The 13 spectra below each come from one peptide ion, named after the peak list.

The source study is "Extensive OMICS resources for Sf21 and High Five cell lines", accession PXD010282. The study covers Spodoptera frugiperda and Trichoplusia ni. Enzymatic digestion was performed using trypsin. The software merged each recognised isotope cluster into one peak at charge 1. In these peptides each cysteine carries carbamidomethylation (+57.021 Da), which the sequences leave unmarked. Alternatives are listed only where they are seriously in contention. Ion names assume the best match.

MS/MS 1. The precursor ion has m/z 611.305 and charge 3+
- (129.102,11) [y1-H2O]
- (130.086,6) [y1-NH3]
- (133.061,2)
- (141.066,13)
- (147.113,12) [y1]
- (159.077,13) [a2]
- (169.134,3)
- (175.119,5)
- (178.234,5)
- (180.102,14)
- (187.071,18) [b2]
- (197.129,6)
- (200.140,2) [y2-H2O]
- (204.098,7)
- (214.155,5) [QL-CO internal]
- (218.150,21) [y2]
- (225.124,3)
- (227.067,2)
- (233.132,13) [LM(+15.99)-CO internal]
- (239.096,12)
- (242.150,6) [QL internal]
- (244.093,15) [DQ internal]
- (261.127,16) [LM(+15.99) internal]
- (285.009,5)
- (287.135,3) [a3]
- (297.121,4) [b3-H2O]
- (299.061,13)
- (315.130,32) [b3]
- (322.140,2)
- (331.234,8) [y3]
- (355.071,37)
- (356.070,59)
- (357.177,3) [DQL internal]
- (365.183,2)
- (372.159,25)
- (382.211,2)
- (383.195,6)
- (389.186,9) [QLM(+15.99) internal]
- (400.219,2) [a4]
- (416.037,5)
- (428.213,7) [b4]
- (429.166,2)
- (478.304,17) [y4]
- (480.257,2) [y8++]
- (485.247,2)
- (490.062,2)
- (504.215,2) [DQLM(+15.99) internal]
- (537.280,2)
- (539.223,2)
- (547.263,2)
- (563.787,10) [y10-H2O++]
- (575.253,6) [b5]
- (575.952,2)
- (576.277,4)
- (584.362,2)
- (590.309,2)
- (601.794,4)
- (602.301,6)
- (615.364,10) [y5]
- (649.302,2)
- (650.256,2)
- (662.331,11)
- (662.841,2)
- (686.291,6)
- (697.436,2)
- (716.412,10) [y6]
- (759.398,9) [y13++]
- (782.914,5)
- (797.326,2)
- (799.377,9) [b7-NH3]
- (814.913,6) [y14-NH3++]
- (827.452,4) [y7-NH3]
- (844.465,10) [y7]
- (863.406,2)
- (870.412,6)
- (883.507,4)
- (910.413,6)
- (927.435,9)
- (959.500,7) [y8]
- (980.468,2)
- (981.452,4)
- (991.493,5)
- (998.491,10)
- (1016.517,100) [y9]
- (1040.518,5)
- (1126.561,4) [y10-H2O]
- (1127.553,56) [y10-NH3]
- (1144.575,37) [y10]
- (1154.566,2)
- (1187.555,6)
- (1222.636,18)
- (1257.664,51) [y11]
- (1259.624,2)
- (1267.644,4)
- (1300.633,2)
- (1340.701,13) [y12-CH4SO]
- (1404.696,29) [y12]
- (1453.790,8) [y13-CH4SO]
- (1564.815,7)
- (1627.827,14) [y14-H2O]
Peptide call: ADQLM(+15.99)LQGDQTHFIAK (prob. 0.99)
Calculated monoisotopic mass: 1830.8934 Da | Order not shown by the fragments: A1-D2

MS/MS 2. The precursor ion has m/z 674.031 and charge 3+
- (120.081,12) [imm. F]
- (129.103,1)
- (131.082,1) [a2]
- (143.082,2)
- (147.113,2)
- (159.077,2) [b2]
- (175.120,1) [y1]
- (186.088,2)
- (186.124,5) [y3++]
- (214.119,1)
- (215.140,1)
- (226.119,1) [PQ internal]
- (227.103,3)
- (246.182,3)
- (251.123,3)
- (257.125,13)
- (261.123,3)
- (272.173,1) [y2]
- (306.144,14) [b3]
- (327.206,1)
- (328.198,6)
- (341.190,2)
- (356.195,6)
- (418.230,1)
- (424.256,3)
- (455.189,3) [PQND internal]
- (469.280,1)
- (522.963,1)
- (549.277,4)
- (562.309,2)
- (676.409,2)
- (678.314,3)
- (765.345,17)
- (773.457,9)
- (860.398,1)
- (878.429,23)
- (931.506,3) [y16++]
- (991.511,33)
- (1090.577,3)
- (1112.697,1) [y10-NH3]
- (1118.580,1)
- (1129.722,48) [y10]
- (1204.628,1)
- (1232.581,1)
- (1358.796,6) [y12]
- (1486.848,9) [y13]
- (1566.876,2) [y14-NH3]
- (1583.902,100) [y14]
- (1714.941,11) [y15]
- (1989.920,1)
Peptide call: SAFMPQNDPLVRPVPVPR (prob. 0.99)
Calculated monoisotopic mass: 2019.0724 Da | Order not shown by the fragments: S1-A2, N7-D8, P9-P15

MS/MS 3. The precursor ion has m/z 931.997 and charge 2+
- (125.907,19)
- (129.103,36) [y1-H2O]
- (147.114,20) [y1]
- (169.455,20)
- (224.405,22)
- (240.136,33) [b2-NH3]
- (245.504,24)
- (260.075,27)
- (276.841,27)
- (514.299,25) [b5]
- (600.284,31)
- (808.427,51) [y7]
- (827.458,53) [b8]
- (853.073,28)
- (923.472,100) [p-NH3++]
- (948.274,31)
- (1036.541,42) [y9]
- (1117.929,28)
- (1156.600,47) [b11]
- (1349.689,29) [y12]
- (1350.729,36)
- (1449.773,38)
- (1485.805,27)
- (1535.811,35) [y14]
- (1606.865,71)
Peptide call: KQASVAELLDTLADNFK (prob. 0.90)
Calculated monoisotopic mass: 1861.9785 Da | Order not shown by the fragments: K1-A3, S4-V5, A6-L8, L9-D10, L12-F16

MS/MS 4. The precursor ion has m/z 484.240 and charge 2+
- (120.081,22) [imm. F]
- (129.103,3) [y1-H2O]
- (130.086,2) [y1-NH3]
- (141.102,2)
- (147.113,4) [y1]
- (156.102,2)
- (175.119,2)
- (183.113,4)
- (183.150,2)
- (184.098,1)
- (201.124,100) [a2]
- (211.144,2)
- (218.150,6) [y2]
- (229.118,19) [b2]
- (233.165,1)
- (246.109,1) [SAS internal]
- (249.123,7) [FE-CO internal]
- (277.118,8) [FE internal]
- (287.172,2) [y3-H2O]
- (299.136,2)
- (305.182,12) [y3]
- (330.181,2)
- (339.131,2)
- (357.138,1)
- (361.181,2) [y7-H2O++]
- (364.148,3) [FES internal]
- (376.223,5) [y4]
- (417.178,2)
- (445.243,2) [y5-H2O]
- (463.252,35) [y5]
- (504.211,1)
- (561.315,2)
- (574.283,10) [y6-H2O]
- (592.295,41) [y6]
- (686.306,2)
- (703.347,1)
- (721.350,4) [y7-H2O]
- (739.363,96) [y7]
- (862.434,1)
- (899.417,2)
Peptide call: DLFESASAK (prob. 0.99)
Calculated monoisotopic mass: 966.4658 Da | Order not shown by the fragments: D1-L2

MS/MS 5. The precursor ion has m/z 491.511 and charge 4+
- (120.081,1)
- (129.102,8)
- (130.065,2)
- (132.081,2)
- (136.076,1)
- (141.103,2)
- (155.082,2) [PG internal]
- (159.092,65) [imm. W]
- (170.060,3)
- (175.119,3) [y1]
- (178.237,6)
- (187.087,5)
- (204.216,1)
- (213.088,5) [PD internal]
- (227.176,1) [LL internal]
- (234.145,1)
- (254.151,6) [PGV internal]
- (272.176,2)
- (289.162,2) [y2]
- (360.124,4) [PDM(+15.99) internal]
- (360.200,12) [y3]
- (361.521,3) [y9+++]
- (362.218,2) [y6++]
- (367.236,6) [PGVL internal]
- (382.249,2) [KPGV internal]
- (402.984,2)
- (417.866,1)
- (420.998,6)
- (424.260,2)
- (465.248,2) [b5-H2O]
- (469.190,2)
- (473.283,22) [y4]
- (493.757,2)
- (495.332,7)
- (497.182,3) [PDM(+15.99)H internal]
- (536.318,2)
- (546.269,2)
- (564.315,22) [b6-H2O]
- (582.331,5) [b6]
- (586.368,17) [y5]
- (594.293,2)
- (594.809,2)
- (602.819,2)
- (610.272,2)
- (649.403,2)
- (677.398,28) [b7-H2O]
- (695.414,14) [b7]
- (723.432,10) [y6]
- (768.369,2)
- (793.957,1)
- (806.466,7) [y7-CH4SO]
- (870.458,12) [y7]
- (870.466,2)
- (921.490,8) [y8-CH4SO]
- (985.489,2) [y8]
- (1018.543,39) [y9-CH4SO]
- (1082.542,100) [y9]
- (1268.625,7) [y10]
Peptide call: EAKPGVLWPDM(+15.99)HLLANR (prob. 0.99)
Calculated monoisotopic mass: 1962.0146 Da | Order not shown by the fragments: E1-V6

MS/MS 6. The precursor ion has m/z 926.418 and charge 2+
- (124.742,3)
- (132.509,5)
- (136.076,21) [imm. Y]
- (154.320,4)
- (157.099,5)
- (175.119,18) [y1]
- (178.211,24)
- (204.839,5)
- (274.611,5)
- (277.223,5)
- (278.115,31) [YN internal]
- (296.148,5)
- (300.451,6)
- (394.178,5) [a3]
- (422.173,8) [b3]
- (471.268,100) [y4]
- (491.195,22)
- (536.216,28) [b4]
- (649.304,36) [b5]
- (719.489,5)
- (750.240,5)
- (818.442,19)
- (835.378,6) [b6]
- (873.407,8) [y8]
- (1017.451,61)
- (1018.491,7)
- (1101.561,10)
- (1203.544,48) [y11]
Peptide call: (-17.03)-QFYNLWGSSEADPAQR (prob. 0.90)
Calculated monoisotopic mass: 1850.8224 Da | Order not shown by the fragments: Q1-Y3, G7-S8, S9-D12, P13-Q15

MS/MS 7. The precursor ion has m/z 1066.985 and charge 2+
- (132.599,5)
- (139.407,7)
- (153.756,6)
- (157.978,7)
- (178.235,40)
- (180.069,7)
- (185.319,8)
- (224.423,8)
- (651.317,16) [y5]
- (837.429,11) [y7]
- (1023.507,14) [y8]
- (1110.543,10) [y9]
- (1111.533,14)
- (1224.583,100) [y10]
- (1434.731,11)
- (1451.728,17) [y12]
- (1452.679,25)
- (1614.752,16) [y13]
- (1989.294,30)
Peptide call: TNSDTYNINSWSVYNAQR (prob. 0.90)
Calculated monoisotopic mass: 2131.9559 Da | Order not shown by the fragments: T1-T5, N7-I8, S12-V13, Y14-R18

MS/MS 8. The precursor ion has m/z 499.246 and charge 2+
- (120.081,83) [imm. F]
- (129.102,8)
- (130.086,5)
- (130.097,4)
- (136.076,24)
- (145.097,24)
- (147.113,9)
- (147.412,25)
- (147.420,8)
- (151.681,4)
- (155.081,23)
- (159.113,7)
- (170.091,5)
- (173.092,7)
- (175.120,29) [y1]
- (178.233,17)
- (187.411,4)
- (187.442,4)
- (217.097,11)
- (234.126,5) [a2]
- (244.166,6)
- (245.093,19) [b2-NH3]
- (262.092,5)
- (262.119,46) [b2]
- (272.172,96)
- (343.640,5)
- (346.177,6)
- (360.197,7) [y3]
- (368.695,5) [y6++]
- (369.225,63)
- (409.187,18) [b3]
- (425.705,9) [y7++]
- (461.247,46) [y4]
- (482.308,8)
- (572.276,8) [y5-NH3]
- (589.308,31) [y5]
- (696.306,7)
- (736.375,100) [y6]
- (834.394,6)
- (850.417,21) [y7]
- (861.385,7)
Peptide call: FNFQTGQR (prob. 0.99)
Calculated monoisotopic mass: 996.4777 Da | Order not shown by the fragments: G6-Q7

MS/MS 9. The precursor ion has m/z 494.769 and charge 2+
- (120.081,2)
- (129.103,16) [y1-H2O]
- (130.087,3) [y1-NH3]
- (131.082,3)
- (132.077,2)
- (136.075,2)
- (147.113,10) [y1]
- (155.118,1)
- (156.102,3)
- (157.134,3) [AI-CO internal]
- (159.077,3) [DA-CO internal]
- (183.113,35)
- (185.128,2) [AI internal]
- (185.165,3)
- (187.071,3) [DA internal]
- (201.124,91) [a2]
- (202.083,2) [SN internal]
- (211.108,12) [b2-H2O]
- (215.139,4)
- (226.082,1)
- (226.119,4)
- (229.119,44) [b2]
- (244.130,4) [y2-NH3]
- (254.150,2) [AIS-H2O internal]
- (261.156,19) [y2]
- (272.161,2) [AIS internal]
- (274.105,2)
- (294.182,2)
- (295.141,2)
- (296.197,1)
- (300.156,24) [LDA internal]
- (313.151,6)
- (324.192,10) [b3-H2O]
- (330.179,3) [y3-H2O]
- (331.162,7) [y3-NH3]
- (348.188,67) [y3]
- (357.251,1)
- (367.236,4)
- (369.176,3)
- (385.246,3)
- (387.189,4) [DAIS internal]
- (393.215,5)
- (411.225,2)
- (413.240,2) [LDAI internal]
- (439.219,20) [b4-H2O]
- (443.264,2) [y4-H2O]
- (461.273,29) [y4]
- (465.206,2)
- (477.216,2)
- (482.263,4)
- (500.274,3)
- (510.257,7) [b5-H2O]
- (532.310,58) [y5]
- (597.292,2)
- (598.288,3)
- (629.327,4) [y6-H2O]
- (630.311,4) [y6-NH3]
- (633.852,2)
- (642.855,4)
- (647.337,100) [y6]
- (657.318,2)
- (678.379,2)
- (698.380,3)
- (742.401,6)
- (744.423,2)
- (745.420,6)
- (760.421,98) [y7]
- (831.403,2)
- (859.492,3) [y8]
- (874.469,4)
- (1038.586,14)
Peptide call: EVLDAISNK (prob. 0.99)
Calculated monoisotopic mass: 987.5237 Da | Order not shown by the fragments: none

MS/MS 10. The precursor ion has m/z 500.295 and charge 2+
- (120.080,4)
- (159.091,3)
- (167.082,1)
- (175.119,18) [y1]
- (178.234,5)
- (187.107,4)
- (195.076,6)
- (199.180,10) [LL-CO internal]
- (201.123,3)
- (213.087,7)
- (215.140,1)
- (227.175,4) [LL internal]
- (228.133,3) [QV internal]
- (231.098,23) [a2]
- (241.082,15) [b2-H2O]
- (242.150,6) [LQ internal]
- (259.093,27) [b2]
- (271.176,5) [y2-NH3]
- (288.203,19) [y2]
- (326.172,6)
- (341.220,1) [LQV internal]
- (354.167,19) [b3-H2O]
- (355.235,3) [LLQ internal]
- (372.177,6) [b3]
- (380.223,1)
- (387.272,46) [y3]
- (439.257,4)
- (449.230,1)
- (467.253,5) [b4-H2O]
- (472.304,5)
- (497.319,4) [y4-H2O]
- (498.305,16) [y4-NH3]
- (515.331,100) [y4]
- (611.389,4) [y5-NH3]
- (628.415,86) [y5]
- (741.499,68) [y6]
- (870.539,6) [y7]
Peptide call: EELLQVIR (prob. 0.95)
Calculated monoisotopic mass: 998.5760 Da | Order not shown by the fragments: none

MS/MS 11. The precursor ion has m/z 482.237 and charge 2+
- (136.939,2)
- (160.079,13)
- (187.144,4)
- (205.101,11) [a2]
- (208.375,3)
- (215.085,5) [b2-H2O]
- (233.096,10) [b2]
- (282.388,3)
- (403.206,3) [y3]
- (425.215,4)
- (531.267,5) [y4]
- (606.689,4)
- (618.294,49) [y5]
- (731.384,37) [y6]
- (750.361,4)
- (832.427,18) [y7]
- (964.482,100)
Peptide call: MTISQNNR (prob. 0.99)
Calculated monoisotopic mass: 962.4604 Da | Order not shown by the fragments: N6-R8

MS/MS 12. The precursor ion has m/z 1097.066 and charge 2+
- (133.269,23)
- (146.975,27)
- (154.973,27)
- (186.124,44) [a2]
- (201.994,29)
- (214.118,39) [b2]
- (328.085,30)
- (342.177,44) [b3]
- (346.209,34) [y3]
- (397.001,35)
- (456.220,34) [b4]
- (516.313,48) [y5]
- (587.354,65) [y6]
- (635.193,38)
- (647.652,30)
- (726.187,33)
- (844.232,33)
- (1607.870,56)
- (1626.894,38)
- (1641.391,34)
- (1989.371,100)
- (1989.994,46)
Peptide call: NVQNMTYADIELTIAGLAQK (prob. 0.90)
Calculated monoisotopic mass: 2192.1147 Da | Order not shown by the fragments: N1-V2, M5-I14, G16-L17, A18-K20

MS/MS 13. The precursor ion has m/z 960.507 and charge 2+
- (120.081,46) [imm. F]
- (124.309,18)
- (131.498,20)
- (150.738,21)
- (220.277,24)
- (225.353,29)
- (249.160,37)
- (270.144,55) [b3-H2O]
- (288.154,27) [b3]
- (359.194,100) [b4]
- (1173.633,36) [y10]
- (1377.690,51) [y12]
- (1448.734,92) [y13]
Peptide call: SSLALAGFSNEQQEVLVK (prob. 0.90)
Calculated monoisotopic mass: 1919.0000 Da | Order not shown by the fragments: S1-L3, G7-F8, S9-K18